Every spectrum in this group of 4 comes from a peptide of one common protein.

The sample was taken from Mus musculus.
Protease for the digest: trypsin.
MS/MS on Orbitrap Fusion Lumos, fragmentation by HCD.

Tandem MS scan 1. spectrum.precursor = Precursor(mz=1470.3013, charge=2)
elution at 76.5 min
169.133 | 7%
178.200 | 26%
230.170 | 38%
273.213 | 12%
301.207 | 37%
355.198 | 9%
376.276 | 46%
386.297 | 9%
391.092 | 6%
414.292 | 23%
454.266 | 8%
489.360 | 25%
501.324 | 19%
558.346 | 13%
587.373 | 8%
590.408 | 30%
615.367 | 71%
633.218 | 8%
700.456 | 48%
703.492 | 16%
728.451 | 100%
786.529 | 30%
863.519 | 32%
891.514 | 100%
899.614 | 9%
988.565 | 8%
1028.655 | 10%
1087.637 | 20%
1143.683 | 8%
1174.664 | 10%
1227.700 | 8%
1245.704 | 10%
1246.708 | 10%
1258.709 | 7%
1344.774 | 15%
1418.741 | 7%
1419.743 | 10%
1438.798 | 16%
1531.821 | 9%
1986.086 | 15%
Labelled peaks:
b(7) 891.514
b(6) 728.451
b(5) 615.367
a(6) 700.456
y(1) 376.276
whole tag 230.170
b(1) 301.207
a(7) 863.519
y(3) 590.408
y(5)-64 786.529
y(2) 489.360
b(2) 414.292
b(9) 1087.637
b(3) 501.324
y(4) 703.492
b(12) 1344.774
b(4) 558.346
a(1) 273.213
b(10) 1174.664
y(7)-64 1028.655
b(11) 13C 1246.708
b(11) 1245.704
y(10)-64 13C 1419.743
y(11)-64 1531.821
int PVSA 355.198
a(2) 386.297
y(6)-64 899.614
int PVSAV 454.266
a(5) 587.373
y(8)-64 1143.683
b(8) 988.565
b(11)-18 1227.700
y(9)-64 1258.709
y(10)-64 1418.741
int C[+57.0215]DD 391.092
Assignment: [+229.1629]-ALSGGLYPVSAVLC[+57.0215]DDEIM[+15.9949]LTIK[+229.1629]
Match probability: 99%

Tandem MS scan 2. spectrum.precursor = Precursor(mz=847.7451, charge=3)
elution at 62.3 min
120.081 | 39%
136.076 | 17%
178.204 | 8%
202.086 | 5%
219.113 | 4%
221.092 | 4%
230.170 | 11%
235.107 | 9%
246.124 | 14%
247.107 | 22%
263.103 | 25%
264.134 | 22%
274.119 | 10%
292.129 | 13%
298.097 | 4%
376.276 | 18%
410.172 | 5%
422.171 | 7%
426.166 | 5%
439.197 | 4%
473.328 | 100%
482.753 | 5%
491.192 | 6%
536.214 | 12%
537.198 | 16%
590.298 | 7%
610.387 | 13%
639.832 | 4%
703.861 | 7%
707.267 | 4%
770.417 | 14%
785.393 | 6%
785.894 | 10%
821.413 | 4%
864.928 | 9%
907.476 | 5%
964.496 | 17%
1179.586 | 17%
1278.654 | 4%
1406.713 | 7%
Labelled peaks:
y(2) 473.328
immonium F 120.081
int FD 263.103
a(2) 264.134
y(1) 376.276
immonium Y 136.076
y(8) 1179.586
y(6) 964.496
b(4)-17 537.198
y(4) 770.417
b(2) 292.129
y(3) 610.387
b(4)-18 536.214
whole tag 230.170
b(2)-18 274.119
y(12)^2+ 13C 785.894
int AY 235.107
y(11)^2+ 703.861
b(3)-17 422.171
y(8)^2+ 590.298
y(11) 1406.713
y(12)^2+ 785.393
y(5) 907.476
int YFD 426.166
int FDF 410.172
y(6)^2+ 482.753
y(9) 1278.654
y(9)^2+ 639.832
int HC[+57.0215] 298.097
b(3) 439.197
int YG 221.092
Assignment: QYFDFLSAYGAVSQGHC[+57.0215]HPK[+229.1629]
Match probability: 99%

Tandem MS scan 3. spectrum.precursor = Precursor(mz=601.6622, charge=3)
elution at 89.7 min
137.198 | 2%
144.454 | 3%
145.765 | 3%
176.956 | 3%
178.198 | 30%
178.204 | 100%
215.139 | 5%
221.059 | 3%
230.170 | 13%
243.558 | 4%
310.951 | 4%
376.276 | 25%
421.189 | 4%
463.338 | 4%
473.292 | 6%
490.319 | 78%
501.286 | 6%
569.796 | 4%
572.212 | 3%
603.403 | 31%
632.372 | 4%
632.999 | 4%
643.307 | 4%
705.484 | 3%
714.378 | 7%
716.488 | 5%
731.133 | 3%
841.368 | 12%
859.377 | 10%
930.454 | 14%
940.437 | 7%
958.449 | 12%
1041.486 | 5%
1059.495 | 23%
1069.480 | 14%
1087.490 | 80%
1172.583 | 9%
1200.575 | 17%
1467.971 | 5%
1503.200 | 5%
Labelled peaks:
b(9) 1087.490
y(2) 490.319
y(3) 603.403
y(1) 376.276
a(9) 1059.495
b(10) 1200.575
b(9)-18 1069.480
a(8) 930.454
whole tag 230.170
b(7)-18 841.368
b(8) 958.449
b(7) 859.377
a(10) 1172.583
b(8)-18 940.437
y(2)-17 473.292
y(4) 716.488
b(5) 643.307
b(7)-18^2+ 421.189
Assignment: EDEIRESVEIINK[+229.1629]
Match probability: 99%

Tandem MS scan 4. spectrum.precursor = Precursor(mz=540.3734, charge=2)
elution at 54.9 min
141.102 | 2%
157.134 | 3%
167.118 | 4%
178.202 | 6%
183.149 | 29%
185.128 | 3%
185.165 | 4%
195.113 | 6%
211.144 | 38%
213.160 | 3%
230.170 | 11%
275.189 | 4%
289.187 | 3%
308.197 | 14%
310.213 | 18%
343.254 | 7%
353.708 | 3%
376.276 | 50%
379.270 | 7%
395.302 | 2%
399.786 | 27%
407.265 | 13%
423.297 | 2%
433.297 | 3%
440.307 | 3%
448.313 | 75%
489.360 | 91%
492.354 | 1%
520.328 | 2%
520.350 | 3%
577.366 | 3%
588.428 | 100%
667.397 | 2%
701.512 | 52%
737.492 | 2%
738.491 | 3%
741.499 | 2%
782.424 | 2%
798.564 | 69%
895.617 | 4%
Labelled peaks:
y(3) 588.428
y(2) 489.360
y(6)^2+ 448.313
y(5) 798.564
y(4) 701.512
y(1) 376.276
int PL 211.144
int PL-28 183.149
y(5)^2+ 399.786
int PLV 310.213
int PPL 308.197
int PPLV 407.265
whole tag 230.170
int PP 195.113
y(6) 895.617
int LV-28 185.165
b(2)-18 167.118
int PPLVI 520.350
a(2) 157.134
int LV 213.160
b(2) 185.128
int PLVI 423.297
Assignment: LAPPLVIK[+229.1629]
Match probability: 99%

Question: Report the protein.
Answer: Ornithine aminotransferase, mitochondrial (Oat, P29758).

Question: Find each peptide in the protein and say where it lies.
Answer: QYFDFLSAYGAVSQGHCHPK (77-96), ALSGGLYPVSAVLCDDEIMLTIK (293-315), LAPPLVIK (414-421), EDEIRESVEIINK (422-434).

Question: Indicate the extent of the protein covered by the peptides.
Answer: Sequence coverage is 15% (64 of 439 residues).